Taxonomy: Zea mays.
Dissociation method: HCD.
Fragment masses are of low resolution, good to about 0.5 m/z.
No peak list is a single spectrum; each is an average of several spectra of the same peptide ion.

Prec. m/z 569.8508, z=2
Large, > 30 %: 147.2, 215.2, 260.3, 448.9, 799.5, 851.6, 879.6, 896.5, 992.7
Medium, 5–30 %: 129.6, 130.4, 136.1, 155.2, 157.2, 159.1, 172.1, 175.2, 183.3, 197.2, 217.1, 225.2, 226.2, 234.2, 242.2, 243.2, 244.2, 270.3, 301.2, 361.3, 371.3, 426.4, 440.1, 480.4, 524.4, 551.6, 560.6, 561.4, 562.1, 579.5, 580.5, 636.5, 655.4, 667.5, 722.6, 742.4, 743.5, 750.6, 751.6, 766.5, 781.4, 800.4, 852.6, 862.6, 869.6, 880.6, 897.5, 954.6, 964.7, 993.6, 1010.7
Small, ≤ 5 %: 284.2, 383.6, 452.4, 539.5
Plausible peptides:
* RIPLVGNELK 99%
PTMs: none
Calculated mass: 1137.6870 Da
Explained intensity: 41%
Backbone bonds with an ion: 7 of 9
Ions assigned: 147.2: y1, 260.3: y2, 869.6: y8, 270.3: b2, 480.4: b4, 579.5: b5, 636.5: b6, 750.6: b7, 879.6: b8, 992.7: b9, 371.3: y3-H2O, 426.4: y8-H2O^2, 862.6: b8-NH3, 452.4: a4, 551.6: a5, 722.6: a7, 242.2: a2 or y2-H2O, 851.6: a8 or y8-H2O, 964.7: y9-H2O or a9, 580.5: b5 M+1, 751.6: b7 M+1, 880.6: b8 M+1, 993.6: b9 M+1